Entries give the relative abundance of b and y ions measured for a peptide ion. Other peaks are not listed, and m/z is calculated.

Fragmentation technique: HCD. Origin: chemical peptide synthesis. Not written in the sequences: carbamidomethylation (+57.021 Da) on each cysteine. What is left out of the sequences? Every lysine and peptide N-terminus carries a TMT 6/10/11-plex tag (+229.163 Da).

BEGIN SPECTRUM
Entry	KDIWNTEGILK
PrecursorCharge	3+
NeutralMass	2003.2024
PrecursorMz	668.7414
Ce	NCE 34
Ion m/z  I(rel) (%)  assignment
294.218  3  b1++
351.731  100  b2++
376.276  42  y1
408.273  37  b3++
489.360  61  y2
501.313  30  b4++
558.334  62  b5++
587.428  3  b1
602.444  12  y3
608.858  33  b6++
659.465  61  y4
673.379  70  b7++
701.890  57  b8++
758.432  28  b9++
788.508  23  y5
814.974  7  b10++
889.556  16  y6
1001.618  3  b4
1003.599  10  y7
1115.661  3  b5
1189.678  5  y8
1216.709  1  b6
1302.762  4  y9
1402.773  1  b8
END SPECTRUM

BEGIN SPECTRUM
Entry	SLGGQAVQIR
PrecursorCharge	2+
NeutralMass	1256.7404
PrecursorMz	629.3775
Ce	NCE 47
Ion m/z  I(rel) (%)  assignment
175.119  68  y1
288.203  14  y2
317.202  46  b1
416.262  8  y3
430.286  21  b2
487.308  29  b3
515.330  5  y4
544.329  43  b4
672.388  100  b5
714.426  3  y6
743.425  62  b6
771.447  5  y7
828.469  13  y8
842.493  12  b7
941.553  7  y9
970.552  3  b8
END SPECTRUM

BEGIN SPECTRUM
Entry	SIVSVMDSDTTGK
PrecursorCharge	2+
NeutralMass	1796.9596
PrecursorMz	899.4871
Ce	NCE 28
Ion m/z  I(rel) (%)  assignment
317.202  37  b1
376.276  23  y1
430.286  71  b2
433.297  28  y2
529.355  84  b3
534.345  21  y3
616.387  53  b4
635.393  79  y4
715.455  58  b5
750.419  10  y5
837.452  100  y6
846.496  29  b6
952.478  41  y7
961.523  81  b7
1083.519  61  y8
1163.582  51  b9
1182.587  30  y9
1269.619  64  y10
1368.688  38  y11
1481.772  9  y12
END SPECTRUM

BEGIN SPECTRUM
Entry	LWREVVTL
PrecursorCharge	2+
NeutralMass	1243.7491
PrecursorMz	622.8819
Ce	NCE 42
Ion m/z  I(rel) (%)  assignment
132.102  28  y1
233.150  61  y2
343.254  58  b1
407.742  100  b4++
457.276  61  b5++
506.811  37  b6++
529.334  47  b2
557.335  28  b7++
814.477  14  b4
902.509  28  y7
913.546  28  b5
1012.614  14  b6
END SPECTRUM

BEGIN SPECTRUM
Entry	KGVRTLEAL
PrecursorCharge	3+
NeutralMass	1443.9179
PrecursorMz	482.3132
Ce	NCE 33
Ion m/z  I(rel) (%)  assignment
132.102  73  y1
203.139  45  y2
294.218  12  b1++
322.728  5  b2++
372.263  12  b3++
450.313  6  b4++
500.837  5  b5++
557.379  9  b6++
621.900  100  b7++
657.419  50  b8++
702.414  3  y6
858.504  6  y8
END SPECTRUM

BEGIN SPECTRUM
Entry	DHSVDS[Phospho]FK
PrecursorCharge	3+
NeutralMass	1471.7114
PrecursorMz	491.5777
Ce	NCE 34
Ion m/z  I(rel) (%)  assignment
241.632  56  b2++
262.176  2  y2++
285.148  88  b3++
334.682  12  b4++
345.197  23  b1
376.276  100  y1
392.195  35  b5++
482.256  65  b2
523.344  31  y2
569.288  45  b3
668.357  9  b4
783.383  4  b5
805.369  4  y4
END SPECTRUM